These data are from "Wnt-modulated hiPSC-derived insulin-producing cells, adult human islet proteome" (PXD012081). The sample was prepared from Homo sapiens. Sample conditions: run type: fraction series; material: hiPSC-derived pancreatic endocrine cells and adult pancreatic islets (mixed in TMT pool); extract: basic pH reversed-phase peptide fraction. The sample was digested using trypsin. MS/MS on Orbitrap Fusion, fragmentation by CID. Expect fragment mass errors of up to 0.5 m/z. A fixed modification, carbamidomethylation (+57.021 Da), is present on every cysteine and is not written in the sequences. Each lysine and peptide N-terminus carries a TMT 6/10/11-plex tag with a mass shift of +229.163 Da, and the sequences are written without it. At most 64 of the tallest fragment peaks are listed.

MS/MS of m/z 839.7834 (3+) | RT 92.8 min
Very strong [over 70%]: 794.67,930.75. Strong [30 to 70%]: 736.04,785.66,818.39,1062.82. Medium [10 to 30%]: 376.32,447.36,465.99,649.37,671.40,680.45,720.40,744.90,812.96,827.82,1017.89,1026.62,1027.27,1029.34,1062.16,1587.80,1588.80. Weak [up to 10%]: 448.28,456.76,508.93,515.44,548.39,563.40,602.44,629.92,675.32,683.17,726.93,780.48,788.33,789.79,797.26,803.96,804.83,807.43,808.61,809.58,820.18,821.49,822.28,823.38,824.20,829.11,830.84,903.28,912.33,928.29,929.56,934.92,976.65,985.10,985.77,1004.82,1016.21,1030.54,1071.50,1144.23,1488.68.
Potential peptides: {"AM[Oxidation]DPQDLQNTEVPIATTAK": "99%"}
Chemical formula: C102[13C]8H183N25[15N]2O37S
Calculated monoisotopic mass: 2516.3198 Da
Precursor error: +3.4 ppm
Explained intensity: 70%
Backbone bonds with an ion: 14 of 18
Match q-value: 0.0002
Source protein: Rab3 GTPase-activating protein non-catalytic subunit (RAB3GAP2, Q9H2M9)
Position in protein: 1341-1359
Taxon: Homo sapiens
Residues whose order the peaks leave open: A1-M2, L7-N9, P13-I14
Assignments:
930.75: y7
794.67: b12++
736.04: b11-H2O++
785.66: b12-H2O++
1062.82: b18-H2O++
1587.80: b12
447.36: y2
680.45: b10++
744.90: b11++
1027.27: b17-H2O++ or y17-NH3++
465.99: y7++
1026.62: y17-H2O++
376.32: y1
649.37: y4
671.40: b10-H2O++
1588.80: b12 isotope
720.40: y5
934.92: b15++
1071.50: b18++
548.39: y3
929.56: y15++
629.92: b9++
1488.68: b11
515.44: y8++
448.28: b2
976.65: b16-H2O++
788.33: b5
903.28: b6
563.40: b3